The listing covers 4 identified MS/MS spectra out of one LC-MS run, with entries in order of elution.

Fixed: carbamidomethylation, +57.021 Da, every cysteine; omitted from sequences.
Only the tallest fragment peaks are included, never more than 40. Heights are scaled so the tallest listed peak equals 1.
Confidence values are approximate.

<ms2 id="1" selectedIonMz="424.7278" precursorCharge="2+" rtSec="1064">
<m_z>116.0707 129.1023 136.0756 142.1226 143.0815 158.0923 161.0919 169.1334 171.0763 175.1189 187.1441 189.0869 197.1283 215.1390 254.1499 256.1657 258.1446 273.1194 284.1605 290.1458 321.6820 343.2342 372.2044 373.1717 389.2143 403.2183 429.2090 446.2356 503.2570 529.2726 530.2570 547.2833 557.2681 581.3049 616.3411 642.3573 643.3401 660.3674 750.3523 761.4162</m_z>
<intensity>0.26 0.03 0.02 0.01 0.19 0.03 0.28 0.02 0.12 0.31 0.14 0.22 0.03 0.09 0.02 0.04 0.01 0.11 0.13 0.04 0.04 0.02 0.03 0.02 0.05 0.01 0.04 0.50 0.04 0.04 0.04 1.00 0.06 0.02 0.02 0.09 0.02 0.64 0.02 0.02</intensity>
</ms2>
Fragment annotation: y1 = 175.12; y2 = 290.15; y3 = 389.21; y4 = 446.24; y5 = 547.28; y6 = 660.37; y7 = 761.42; b2 = 189.09; b4 = 403.22; y1-NH3 = 158.09; y2-NH3 = 273.12; y4-NH3 = 429.21; y5-H2O = 529.27; y5-NH3 = 530.26; y6-H2O = 642.36; y6-NH3 = 643.34; y6-H2O²⁺ = 321.68; y7-H2O²⁺ = 372.20; b2-H2O = 171.08; b3-H2O = 284.16; a2 = 161.09; int TL-CO = 187.14; int TL-H2O = 197.13; int TL = 215.14; int TGV = 258.14; int TGVD = 373.17
Best candidate: STLTGVDR - 99%
Error: +1.3 ppm
Residues the ladder does not order: none

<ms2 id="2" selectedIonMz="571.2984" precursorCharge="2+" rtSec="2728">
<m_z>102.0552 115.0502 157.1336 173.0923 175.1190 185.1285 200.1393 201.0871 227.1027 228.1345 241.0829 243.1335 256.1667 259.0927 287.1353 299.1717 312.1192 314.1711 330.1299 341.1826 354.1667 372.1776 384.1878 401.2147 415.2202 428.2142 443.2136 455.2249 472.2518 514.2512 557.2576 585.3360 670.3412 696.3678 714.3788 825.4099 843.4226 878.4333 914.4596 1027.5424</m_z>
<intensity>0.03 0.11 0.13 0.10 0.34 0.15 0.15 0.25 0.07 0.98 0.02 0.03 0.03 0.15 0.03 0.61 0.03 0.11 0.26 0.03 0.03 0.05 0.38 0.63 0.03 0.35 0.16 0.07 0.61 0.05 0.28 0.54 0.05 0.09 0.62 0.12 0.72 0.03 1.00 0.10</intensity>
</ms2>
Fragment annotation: y1 = 175.12; y3 = 401.21; y4 = 472.25; y5 = 585.34; y6 = 714.38; y7 = 843.42; y8 = 914.46; y9 = 1027.54; b1 = 115.05; b2 = 228.13; b3 = 299.17; b4 = 428.21; b5 = 557.26; b6 = 670.34; y2-NH3 = 287.14; y3-NH3 = 384.19; y4-NH3 = 455.22; y6-H2O = 696.37; y7-H2O = 825.41; a2 = 200.14; int IA-CO = 157.13; int AE-CO = 173.09; int IA = 185.13; int AE = 201.09; int PE = 227.10; int EE-H2O = 241.08; int EL = 243.13; int EE = 259.09; int AEE-H2O = 312.12; int IAE = 314.17; int AEE = 330.13; int EEL-H2O = 354.17; int EEL = 372.18; int IAEE = 443.21; immonium E = 102.06
Best candidate: [Carbamyl]-AIAEELAPER - 99%
Error: +4.2 ppm
Residues the ladder does not order: P8-E9

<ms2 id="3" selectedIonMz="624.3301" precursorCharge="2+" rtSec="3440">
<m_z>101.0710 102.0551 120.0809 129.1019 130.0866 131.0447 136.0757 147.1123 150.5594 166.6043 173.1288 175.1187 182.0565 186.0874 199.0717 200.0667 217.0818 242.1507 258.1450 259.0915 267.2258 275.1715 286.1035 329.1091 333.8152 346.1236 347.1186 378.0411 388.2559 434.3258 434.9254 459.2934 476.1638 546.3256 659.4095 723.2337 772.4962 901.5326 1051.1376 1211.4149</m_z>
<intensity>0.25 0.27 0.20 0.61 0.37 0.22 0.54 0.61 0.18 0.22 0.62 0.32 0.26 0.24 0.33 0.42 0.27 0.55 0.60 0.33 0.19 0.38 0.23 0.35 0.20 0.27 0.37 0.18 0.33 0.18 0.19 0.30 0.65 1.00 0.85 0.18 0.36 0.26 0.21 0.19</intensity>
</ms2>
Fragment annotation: y1 = 147.11; y2 = 275.17; y3 = 388.26; y4 = 459.29; y5 = 546.33; y6 = 659.41; y7 = 772.50; y8 = 901.53; b1 = 131.04; b3 = 347.12; b4 = 476.16; y1-H2O = 129.10; y1-NH3 = 130.09; y2-NH3 = 258.15; b2-H2O = 200.07; b3-H2O = 329.11; int SE-H2O = 199.07; int SE = 217.08; int LQ = 242.15; int EE = 259.09; int SEE = 346.12; immonium Q = 101.07; immonium E = 102.06
Best candidate: [Carbamyl]-SSEELLSALQK - 99%
Error: +4.1 ppm
Residues the ladder does not order: S2-E3

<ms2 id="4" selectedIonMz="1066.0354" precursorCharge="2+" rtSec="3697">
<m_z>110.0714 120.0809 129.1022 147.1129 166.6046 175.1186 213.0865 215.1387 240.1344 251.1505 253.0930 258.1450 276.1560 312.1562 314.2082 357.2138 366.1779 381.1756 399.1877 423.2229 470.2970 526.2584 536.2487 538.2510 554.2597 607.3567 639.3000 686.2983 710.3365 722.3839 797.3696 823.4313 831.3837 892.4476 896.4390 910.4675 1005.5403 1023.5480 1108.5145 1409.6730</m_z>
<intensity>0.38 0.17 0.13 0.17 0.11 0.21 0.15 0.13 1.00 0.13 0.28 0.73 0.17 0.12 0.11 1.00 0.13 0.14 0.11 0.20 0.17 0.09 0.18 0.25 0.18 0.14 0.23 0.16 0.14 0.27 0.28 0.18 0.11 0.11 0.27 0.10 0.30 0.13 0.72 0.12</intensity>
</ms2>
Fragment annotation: y1 = 147.11; y2 = 276.16; y3 = 423.22; y4 = 538.25; y5 = 639.30; y6 = 710.34; y7 = 797.37; y8 = 896.44; y10 = 1108.51; y13 = 1409.67; y15²⁺ = 831.38; b2 = 258.15; b3 = 357.21; b4 = 470.30; b5 = 607.36; b6 = 722.38; b7 = 823.43; b8 = 910.47; b9 = 1023.55; y1-H2O = 129.10; b2-H2O = 240.13; b8-H2O = 892.45; b9-H2O = 1005.54; int PD = 213.09; int LH = 251.15; int HD = 253.09; int PDV = 312.16; int LHD = 366.18; int PDVS = 399.19; immonium H = 110.07; immonium F = 120.08
Best candidate: [Carbamyl]-TIVLHDTSLPDVSATDFEK - 99%
Error: +3.8 ppm
Residues the ladder does not order: T1-I2, P10-D11

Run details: Species of origin: Homo sapiens. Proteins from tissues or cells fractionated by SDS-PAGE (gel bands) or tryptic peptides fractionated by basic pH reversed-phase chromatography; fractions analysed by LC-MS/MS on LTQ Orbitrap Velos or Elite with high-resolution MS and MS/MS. Conditions of this sample: clinical group: histologically normal; time: adult; material: kidney; extract: basic reversed-phase peptide fractionation; method: basic reversed-phase fractionation, LTQ Orbitrap Velos; fraction: 10. Proteins were proteolysed with trypsin. Fragmented by HCD.